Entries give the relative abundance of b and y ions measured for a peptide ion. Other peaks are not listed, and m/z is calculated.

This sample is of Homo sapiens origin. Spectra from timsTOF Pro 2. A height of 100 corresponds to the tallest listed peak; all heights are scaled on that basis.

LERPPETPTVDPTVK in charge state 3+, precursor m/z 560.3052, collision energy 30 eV
243.134 28% "b2", 246.181 14% "y2", 248.648 21% "b4^2+", 297.174 18% "b5^2+", 347.229 10% "y3"
361.695 22% "b6^2+", 399.235 32% "b3", 412.219 57% "b7^2+", 428.742 76% "y8^2+", 444.282 52% "y4"
460.745 15% "b8^2+", 479.266 15% "y9^2+", 496.288 13% "b4", 511.269 26% "b9^2+", 559.309 36% "y5"
560.803 22% "b10^2+", 592.314 31% "y11^2+", 593.341 10% "b5", 618.317 14% "b11^2+", 658.377 56% "y6"
717.367 17% "b13^2+", 718.891 14% "y13^2+", 722.383 98% "b6", 759.425 57% "y7", 783.412 21% "y14^2+"
823.431 100% "b7", 856.477 54% "y8", 957.525 7% "y9", 1021.531 21% "b9", 1086.568 10% "y10"
1120.600 8% "b10"

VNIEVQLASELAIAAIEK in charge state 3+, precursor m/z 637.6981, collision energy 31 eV
327.203 63% "b3", 389.239 43% "y3", 456.245 34% "b4", 531.314 35% "y5", 555.314 44% "b5"
644.398 93% "y6", 683.372 38% "b6", 715.435 100% "y7", 828.519 52% "y8", 1044.594 67% "y10"
1083.568 19% "b10", 1115.631 37% "y11"

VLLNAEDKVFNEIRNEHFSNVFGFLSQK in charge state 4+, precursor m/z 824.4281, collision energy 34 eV
413.727 81% "y7^2+", 440.287 34% "b4", 622.356 19% "y5", 826.446 100% "y7", 883.488 25% "b8"
905.455 57% "y15^2+", 1011.524 45% "b17^2+", 1083.540 71% "y18^2+", 1126.589 31% "y10", 1128.574 30% "b19^2+"
1206.608 33% "y20^2+", 1235.130 37% "b21^2+"

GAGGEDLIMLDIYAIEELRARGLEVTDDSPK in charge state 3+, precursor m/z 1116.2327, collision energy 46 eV
243.109 100% "b4", 331.198 15% "y3", 372.151 45% "b5", 487.178 67% "b6", 600.262 62% "b7"
1003.494 43% "y9", 1138.100 63% "y20^2+", 1195.614 66% "y21^2+", 1252.156 51% "y22^2+", 1317.676 40% "y23^2+"
1374.218 57% "y24^2+"

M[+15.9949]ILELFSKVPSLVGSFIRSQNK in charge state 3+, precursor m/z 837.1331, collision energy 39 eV
261.156 42% "y2", 374.211 58% "b3", 389.214 43% "y3", 446.754 65% "y7^2+", 489.770 40% "b8^2+"
503.253 28% "b4", 518.780 47% "y9^2+", 568.315 45% "y10^2+", 616.337 34% "b5", 624.857 45% "y11^2+"
632.347 27% "y5", 716.899 45% "y13^2+", 745.432 40% "y6", 763.406 71% "b6", 766.433 49% "y14^2+"
830.481 45% "y15^2+", 850.438 34% "b7", 873.997 43% "y16^2+", 892.500 16% "y7", 947.531 100% "y17^2+"
978.533 20% "b8", 979.532 32% "y8", 1004.073 31% "y18^2+", 1017.576 41% "b18^2+", 1036.553 20% "y9"
1068.594 41% "y19^2+", 1077.601 34% "b9", 1125.122 45% "b20^2+", 1125.136 48% "y20^2+", 1135.622 17% "y10"
1261.686 18% "b11", 1335.738 22% "y12", 1432.791 16% "y13", 1531.859 32% "y14"

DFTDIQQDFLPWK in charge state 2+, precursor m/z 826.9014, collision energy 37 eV
263.103 44% "b2", 333.192 21% "y2", 364.150 42% "b3", 430.245 100% "y3", 479.177 76% "b4"
543.329 40% "y4", 592.261 24% "b5", 690.397 18% "y5", 720.320 24% "b6", 805.424 57% "y6"
848.378 35% "b7", 933.483 7% "y7", 963.405 11% "b8", 1061.542 33% "y8", 1110.474 27% "b9"
1174.625 18% "y9", 1223.558 16% "b10", 1289.652 26% "y10", 1320.611 22% "b11", 1390.700 18% "y11"

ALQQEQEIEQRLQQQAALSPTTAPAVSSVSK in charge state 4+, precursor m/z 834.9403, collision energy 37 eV
387.721 53% "y8^2+", 441.246 26% "b4", 570.288 54% "b5", 572.814 100% "y12^2+", 606.346 47% "y6"
616.330 86% "y13^2+", 672.872 44% "y14^2+", 677.341 42% "b11^2+", 698.347 41% "b6", 733.884 28% "b12^2+"
774.436 53% "y8", 797.913 66% "b13^2+", 827.389 78% "b7", 845.473 45% "y9", 861.942 49% "b14^2+"
871.968 4% "y18^2+", 925.971 46% "b15^2+", 935.997 40% "y19^2+", 946.520 15% "y10", 961.490 42% "b16^2+"
997.008 36% "b17^2+", 1047.568 41% "y11", 1053.551 46% "b18^2+", 1069.516 10% "b9", 1070.590 5% "y21^2+"
1097.067 62% "b19^2+", 1144.621 29% "y12", 1231.653 29% "y13", 1282.159 43% "b23^2+", 1576.813 4% "y29^2+"

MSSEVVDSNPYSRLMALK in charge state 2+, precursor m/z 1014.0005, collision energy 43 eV
534.223 60% "b5", 748.318 33% "b7", 949.393 53% "b9", 981.555 41% "y8", 1078.608 69% "y9"
1192.651 52% "y10", 1279.683 56% "y11", 1493.778 100% "y13"

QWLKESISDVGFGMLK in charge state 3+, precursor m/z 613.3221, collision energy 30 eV
260.197 68% "y2", 376.212 51% "y7^2+", 386.703 100% "b6^2+", 428.229 66% "b3", 443.245 85% "b7^2+"
448.259 40% "y4", 477.242 49% "y9^2+", 533.784 54% "y10^2+", 595.327 49% "y5", 652.349 90% "y6"
751.417 49% "y7", 762.411 56% "y14^2+", 772.399 13% "b6", 866.444 55% "y8", 885.483 43% "b7"
953.476 36% "y9", 1087.542 49% "b9", 1282.635 27% "y12"

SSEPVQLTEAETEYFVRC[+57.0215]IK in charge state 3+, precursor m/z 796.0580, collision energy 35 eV
304.114 28% "b3", 401.167 49% "b4", 500.235 23% "b5", 557.789 36% "y8^2+", 608.313 66% "y9^2+"
628.294 33% "b6", 672.834 47% "y10^2+", 708.353 46% "y11^2+", 741.378 33% "b7", 772.874 47% "y12^2+"
823.398 36% "y13^2+", 842.425 47% "b8", 879.940 54% "y14^2+", 943.969 100% "y15^2+", 971.468 39% "b9"
993.504 50% "y16^2+", 1042.030 85% "y17^2+", 1042.505 49% "b10", 1106.551 28% "y18^2+", 1171.548 33% "b11"
1215.619 40% "y9"

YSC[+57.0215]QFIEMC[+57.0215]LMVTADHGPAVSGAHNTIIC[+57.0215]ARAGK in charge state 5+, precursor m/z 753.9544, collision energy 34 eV
431.272 29% "y4", 539.192 55% "b4", 662.340 27% "y6", 684.862 19% "y13^2+", 686.260 54% "b5"
728.378 60% "y14^2+", 775.424 54% "y7", 799.344 59% "b6", 861.957 64% "y17^2+", 888.508 35% "y8"
890.468 100% "y18^2+", 928.387 81% "b7", 989.556 6% "y9", 1052.029 49% "y21^2+", 1059.427 33% "b8"
1103.599 18% "y10", 1106.470 45% "b19^2+", 1219.458 35% "b9", 1368.716 13% "y13"